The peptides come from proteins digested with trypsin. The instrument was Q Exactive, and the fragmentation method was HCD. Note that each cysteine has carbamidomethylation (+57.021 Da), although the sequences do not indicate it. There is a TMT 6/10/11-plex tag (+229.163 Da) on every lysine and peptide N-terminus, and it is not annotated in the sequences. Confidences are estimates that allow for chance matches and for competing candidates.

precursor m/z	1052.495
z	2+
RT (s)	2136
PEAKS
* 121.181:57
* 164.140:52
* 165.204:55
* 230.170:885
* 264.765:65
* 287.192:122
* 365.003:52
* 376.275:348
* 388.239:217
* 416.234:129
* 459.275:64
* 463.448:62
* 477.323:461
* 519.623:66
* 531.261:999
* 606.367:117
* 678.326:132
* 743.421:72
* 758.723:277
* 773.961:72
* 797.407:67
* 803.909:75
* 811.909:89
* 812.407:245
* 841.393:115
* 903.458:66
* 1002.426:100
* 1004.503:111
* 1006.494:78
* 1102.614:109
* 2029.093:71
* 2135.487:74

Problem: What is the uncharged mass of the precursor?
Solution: The neutral mass is 2102.975 Da, from (m/z − 1.00728) × 2.

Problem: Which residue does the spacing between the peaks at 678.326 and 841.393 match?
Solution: A difference of 163.067 is observed; it matches tyrosine (Y), residue mass 163.063.

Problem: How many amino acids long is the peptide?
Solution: Its length is 13 residues.

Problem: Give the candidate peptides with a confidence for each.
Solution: GEDFYCVTCHETK (0.99)

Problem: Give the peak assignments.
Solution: 376.28 = y1, 477.32 = y2, 606.37 = y3, 743.42 = y4, 903.46 = y5, 1004.50 = y6, 287.19 = b1, 416.23 = b2, 531.26 = b3, 678.33 = b4, 841.39 = b5, 388.24 = a2, 230.17 = tag ion

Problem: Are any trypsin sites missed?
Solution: There are none.

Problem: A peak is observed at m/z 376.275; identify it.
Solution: m/z 376.275 = y1; the last residue (K), charge 1+.